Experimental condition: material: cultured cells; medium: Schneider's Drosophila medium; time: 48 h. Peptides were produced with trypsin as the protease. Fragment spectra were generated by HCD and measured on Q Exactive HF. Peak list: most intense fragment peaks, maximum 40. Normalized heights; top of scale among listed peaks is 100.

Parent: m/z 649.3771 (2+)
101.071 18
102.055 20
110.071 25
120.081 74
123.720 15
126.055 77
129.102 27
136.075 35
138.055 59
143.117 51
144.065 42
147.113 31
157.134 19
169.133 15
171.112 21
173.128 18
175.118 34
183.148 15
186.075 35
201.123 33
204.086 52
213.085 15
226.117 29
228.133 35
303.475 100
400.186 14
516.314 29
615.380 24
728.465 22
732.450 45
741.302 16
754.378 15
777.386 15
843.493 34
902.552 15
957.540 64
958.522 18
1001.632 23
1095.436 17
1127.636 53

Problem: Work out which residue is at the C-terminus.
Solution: The residue is arginine (R).

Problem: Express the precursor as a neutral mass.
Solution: 1296.740 Da. Working: subtract the proton mass 1.00728 from the m/z, then multiply by 2.

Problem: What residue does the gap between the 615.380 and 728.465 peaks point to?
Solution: Measured gap 113.085 versus residue mass 113.084: a match to leucine or isoleucine (L/I).

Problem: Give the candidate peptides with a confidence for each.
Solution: AVGLNDLVDILR (99%)

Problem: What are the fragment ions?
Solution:
  957.540 y8
  1127.636 y10
  143.117 a2
  228.133 b3
  843.493 y7
  175.118 y1
  516.314 y4
  615.380 y5
  728.465 y6
  171.112 b2

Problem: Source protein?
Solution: LD31322p (Dmel\CG12301, Q9VUR2), residues 61 to 72.

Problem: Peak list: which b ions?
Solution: b2 and b3.

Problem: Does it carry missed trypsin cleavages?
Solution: None were missed.